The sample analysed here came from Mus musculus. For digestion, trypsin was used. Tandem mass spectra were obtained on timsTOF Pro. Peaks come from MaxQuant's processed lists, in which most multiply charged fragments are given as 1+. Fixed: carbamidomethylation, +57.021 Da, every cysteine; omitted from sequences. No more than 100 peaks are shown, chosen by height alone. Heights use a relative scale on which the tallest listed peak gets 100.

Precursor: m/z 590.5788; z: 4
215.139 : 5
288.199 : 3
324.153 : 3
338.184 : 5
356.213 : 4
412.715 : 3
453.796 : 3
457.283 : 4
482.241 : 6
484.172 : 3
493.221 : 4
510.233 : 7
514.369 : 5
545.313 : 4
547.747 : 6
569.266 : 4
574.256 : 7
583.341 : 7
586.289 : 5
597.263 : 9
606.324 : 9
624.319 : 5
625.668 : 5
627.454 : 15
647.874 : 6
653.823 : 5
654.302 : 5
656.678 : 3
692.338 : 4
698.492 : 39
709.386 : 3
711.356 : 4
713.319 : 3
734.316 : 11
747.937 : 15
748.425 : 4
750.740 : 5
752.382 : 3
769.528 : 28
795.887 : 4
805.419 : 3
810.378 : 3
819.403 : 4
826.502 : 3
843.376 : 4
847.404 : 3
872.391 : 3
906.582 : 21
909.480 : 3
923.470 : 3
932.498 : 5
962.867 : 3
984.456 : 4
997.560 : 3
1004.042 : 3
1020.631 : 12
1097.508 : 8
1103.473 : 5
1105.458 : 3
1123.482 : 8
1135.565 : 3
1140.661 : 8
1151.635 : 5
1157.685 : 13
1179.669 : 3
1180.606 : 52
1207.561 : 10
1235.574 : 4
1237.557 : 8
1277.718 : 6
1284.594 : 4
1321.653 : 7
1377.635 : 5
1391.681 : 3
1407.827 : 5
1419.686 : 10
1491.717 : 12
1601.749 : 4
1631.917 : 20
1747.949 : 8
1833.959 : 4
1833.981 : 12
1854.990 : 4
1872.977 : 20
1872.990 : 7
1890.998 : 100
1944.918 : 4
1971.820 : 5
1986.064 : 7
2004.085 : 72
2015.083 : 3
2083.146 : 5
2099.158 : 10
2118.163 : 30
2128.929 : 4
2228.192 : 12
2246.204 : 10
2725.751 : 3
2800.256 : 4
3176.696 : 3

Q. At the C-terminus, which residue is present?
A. Arginine, R.

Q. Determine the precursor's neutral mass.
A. Computed: 2358.286 Da. Method: (m/z − 1.00728) × 4.

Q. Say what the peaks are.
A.
* 288.199 = y2
* 514.369 = y4
* 627.454 = y5
* 698.492 = y6
* 769.528 = y7
* 906.582 = y8
* 453.796 = y8^2
* 1020.631 = y9
* 1157.685 = y10
* 647.874 = y11^2
* 1407.827 = y12
* 747.937 = y13^2
* 1631.917 = y14
* 1833.981 = y16
* 1890.998 = y17
* 2004.085 = y18
* 2246.204 = y20
* 356.213 = b3
* 795.887 = b14^2
* 923.470 = b17^2
* 1140.661 = y10-NH3
* 1277.718 = y11-NH3
* 1872.990 = y17-H2O
* 1986.064 = y18-H2O
* 2099.158 = y19-H2O
* 2228.192 = y20-H2O
* 1321.653 = b12-H2O
* 215.139 = a2
* 338.184 = int(HSL)

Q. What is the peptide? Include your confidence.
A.
#1 LELLGSDHSLHHNHAALILIR (very high, 99%)